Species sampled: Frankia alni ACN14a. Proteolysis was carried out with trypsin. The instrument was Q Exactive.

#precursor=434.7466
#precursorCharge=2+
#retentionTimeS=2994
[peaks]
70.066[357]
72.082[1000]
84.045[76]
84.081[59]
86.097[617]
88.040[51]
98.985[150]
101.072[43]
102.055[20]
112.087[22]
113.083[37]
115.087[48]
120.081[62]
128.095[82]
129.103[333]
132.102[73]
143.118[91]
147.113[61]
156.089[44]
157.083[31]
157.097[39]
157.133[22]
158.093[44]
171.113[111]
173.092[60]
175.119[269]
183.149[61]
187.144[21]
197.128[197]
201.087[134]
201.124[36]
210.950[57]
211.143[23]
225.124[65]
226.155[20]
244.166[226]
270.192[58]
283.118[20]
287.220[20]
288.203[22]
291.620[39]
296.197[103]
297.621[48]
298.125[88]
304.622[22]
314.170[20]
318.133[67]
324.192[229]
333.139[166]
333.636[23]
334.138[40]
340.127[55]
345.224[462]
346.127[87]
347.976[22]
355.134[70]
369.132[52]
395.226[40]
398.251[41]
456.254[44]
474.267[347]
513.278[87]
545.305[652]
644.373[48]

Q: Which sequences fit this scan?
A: [Gln->pyro-Glu]-QLVAEGLR
Certainty: near certain

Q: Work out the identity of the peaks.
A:
* 72.082 = V immonium
* 84.045 = a1
* 86.097 = L/I immonium
* 101.072 = Q immonium
* 102.055 = E immonium
* 112.087 = R-NH3 immonium
* 143.118 = int(VA-CO)
* 158.093 = y1-NH3
* 171.113 = int(VA)
* 173.092 = int(AE-CO)
* 175.119 = y1
* 197.128 = a2
* 201.087 = int(AE)
* 225.124 = b2
* 270.192 = y2-H2O
* 288.203 = y2
* 296.197 = a3
* 324.192 = b3
* 345.224 = y3
* 395.226 = b4
* 456.254 = y4-H2O
* 474.267 = y4
* 545.305 = y5
* 644.373 = y6

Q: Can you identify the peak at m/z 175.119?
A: The peak at m/z 175.119 is assigned to y1, which represents the last residue (R), charge 1+.

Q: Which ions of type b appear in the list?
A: b2, b3 and b4.

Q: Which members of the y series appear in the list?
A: y1, y2, y3, y4, y5 and y6.

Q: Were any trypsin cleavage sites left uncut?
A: It has none.